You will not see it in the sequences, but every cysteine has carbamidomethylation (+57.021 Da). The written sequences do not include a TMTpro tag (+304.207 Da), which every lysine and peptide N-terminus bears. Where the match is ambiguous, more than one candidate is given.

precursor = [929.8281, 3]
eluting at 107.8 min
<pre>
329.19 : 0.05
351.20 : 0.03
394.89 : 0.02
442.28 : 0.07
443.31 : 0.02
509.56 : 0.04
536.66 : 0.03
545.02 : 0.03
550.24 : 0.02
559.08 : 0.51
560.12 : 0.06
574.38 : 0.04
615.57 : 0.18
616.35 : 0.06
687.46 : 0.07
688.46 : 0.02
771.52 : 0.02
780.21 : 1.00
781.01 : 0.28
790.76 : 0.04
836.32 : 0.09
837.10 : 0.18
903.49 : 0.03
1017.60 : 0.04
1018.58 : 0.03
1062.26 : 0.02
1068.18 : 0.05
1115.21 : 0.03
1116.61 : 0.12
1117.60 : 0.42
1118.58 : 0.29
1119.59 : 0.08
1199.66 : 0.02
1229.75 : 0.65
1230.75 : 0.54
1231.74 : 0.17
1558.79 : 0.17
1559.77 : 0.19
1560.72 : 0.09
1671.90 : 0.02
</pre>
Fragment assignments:
ion	m/z
y10	1117.60
y14	1558.79
y14^2	780.21
y15	1671.90
b3	574.38
b4	687.46
b5^2	394.89
b6	903.49
b7	1017.60
b8	1116.61
b9	1229.75
b18^2	1115.21
y4-H2O	442.28
b8^2 or y10^2	559.08
b9^2 or y11^2	615.57
b4 13C	688.46
b7 13C	1018.58
y10 13C	1118.58
y14 13C	1559.77
Rank 1: PATITDNVIPACLPSPNYVVADR
Certainty: 90%
Modified residues: only the fixed ones
Mass error: +1.0 ppm
Protein: Plasminogen (Plg, Q01177)
Protein positions: 676-698

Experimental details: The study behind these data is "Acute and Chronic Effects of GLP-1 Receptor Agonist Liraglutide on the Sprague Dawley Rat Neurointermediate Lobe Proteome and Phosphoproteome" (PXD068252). Derived from Rattus norvegicus. Recorded for this sample: material: neurointermediate lobe of pituitary; strain: Sprague Dawley; fraction: 12. Enzymatic digestion was performed using trypsin. Instrument: Orbitrap Fusion Lumos (fragmentation by CID). Low-resolution MS/MS; allow 0.5 m/z on fragment masses.